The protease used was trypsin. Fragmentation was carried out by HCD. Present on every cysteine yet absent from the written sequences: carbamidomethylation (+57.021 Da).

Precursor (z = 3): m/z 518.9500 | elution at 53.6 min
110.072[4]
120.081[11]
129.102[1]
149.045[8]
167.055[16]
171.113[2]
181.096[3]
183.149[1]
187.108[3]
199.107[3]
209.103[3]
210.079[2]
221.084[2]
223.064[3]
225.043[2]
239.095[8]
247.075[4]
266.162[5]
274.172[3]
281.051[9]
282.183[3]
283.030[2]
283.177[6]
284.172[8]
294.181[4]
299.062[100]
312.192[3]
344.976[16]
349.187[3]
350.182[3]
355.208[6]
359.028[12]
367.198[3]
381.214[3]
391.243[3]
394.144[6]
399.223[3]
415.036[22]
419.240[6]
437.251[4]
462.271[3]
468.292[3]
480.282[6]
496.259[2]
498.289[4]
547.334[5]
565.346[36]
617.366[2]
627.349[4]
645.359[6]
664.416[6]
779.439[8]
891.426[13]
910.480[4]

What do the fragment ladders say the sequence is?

The neutral mass calculated from the precursor m/z 518.9500 and charge 3+ is 1553.828 Da.

y series | from C-terminus | start H2O + H+ (19.018):
y2 284.172: +265.154 = tentatively H + K, order unknown
y3 355.208: +71.036 = A
y4 468.292: +113.084 = L/I
y5 565.346: +97.054 = P
y6 664.416: +99.070 = V
y7 779.439: +115.023 = D
y8 910.480: +131.041 = M
Last y ion to MH+: 644.36 = a gap, not read here

b series, reading in from the N-terminus, initial value a proton (1.007):
b2 199.107: +198.100 = tentatively P + T, order unknown
b3 312.192: +113.085 = L/I
b4 399.223: +87.031 = S
b5 498.289: +99.066 = V
b6 645.359: +147.070 = F
b8 891.426: +246.067 = tentatively D + M, order unknown

Reading, N- to C-terminus: (198.100 Da)LSVFMDVPLA(265.154 Da) (unresolved stretches are given as masses). Any L could be I.

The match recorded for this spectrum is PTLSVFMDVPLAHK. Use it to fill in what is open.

198.100 Da is PT, whose residues add up to 198.100.
265.154 Da is HK, whose residues add up to 265.154.
Calculated mass 1553.828 Da; observed 1553.828 Da.

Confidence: 99%
Fragment annotation: 110.072 = imm H | 120.081 = imm F | 129.102 = y1-18 | 171.113 = a2 | 181.096 = b2-18 | 199.107 = b2 | 266.162 = y2-18 | 282.183 = PLA internal | 283.177 = y5^2 | 284.172 = y2 | 294.181 = b3-18 | 312.192 = b3 | 355.208 = y3 | 381.214 = b4-18 | 394.144 = FMD internal | 399.223 = b4 | 419.240 = PLAH internal | 468.292 = y4 | 480.282 = b5-18 | 498.289 = b5 | 565.346 = y5 | 617.366 = a6 | 627.349 = b6-18 | 645.359 = b6 | 664.416 = y6 | 779.439 = y7 | 891.426 = b8 | 910.480 = y8